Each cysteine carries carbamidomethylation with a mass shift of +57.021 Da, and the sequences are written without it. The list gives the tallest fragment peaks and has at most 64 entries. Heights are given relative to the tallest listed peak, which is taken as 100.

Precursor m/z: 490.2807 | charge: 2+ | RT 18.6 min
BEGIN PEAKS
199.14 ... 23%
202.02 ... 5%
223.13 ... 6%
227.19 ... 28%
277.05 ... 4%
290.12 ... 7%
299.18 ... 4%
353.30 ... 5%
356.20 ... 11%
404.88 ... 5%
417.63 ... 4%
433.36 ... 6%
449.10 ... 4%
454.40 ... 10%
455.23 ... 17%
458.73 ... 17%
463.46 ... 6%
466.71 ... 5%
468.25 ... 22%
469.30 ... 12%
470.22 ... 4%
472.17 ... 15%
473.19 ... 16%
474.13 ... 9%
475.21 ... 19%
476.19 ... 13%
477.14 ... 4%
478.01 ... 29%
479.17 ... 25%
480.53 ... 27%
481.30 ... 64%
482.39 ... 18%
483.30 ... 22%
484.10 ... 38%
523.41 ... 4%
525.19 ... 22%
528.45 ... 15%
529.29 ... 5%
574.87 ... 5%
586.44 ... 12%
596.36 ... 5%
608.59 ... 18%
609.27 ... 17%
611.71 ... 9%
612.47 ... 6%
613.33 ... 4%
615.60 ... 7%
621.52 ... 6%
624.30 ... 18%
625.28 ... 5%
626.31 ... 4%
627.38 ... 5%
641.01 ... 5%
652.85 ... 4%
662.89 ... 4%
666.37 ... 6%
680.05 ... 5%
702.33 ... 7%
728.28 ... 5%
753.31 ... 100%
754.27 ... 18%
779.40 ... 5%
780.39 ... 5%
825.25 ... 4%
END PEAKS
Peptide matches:
1. IIEVGDTPK(+8.01) - firm, 99%
Precursor error: -0.9 ppm; Intensity explained: 43%; Backbone bonds with an ion: 6 of 8; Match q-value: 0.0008; Measured neutral mass: 978.547 Da; Order not shown by the fragments: P8-K9
Peaks accounted for: a2 (199.14), b2 (227.19), y3 (353.30), b3 (356.20), b4 (455.23), y4 (468.25), precursor-H2O 2+ (481.30), y5 (525.19), b6-H2O (609.27), y6 (624.30), y6 isotope (625.28), b6 (627.38), b7 (728.28), y7 (753.31), y7 isotope (754.27)

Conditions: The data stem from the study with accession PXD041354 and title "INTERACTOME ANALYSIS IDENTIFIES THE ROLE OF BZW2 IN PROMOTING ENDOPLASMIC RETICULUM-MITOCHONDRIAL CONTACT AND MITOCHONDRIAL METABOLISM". In terms of species, the sample is from Homo sapiens. The proteins were cleaved with trypsin. Setup: Orbitrap Fusion, CID. Fragment m/z values are accurate only to about 0.5.